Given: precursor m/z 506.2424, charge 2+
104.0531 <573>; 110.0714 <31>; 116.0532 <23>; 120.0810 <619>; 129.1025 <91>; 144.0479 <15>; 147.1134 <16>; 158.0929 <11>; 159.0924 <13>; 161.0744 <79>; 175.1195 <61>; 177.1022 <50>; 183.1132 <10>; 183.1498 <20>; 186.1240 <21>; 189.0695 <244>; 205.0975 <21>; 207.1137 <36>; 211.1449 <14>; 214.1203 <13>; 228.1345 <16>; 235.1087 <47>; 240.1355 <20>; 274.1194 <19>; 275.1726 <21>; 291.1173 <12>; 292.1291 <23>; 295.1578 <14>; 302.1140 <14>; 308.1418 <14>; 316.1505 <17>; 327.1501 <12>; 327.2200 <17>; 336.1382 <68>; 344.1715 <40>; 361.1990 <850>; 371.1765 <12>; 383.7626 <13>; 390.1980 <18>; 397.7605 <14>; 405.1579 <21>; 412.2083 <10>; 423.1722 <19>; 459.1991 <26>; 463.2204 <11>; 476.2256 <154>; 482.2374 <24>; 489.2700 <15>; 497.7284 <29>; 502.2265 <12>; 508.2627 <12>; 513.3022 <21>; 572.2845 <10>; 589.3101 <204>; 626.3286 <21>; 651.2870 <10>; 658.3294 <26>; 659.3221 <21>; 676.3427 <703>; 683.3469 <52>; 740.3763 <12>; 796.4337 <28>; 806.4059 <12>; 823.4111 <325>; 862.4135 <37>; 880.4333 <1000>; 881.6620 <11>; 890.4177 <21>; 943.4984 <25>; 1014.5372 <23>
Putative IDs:
#1 MGFSLDWR | 99%
Elemental formula: C46H66N12O12S | Share of listed intensity explained: 88% | Backbone bonds with an ion: 7 of 7 | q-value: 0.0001 | Protein's organism: Methanococcus maripaludis | Measured neutral mass: 1010.470 Da | Residues the ladder does not order: none
Peak identities: 880.4333: y7, 361.1990: y2, 676.3427: y5, 120.0810: F immonium, 104.0531: M immonium, 823.4111: y6, 189.0695: b2, 589.3101: y4, 476.2256: y3, 161.0744: a2, 336.1382: b3, 175.1195: y1, 177.1022: int(GF-CO), 235.1087: int(FS), 344.1715: y2-NH3, 207.1137: int(FS-CO), 497.7284: parent-NH3++, 459.1991: y3-NH3, 658.3294: y5-H2O, 292.1291: int(GFS), 405.1579: b4-H2O, 205.0975: int(GF), 659.3221: y5-NH3, 274.1194: int(DW-CO), 423.1722: b4, 316.1505: int(SLD), 308.1418: a3, 302.1140: int(DW), 295.1578: y4++, 159.0924: W immonium, 158.0929: y1-NH3, 463.2204: int(FSLD), 651.2870: b6, 572.2845: y4-NH3, 412.2083: y6++

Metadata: The study's record names Nitratidesulfovibrio vulgaris str. Hildenborough and Methanococcus maripaludis S2. Conditions of this sample: treatment: monoculture; material: whole cells; medium: CCMA medium, anaerobic, 37 °C; time: stationary phase. The enzyme used for digestion was trypsin. Spectra were acquired by HCD fragmentation; the instrument was Orbitrap Exploris 480.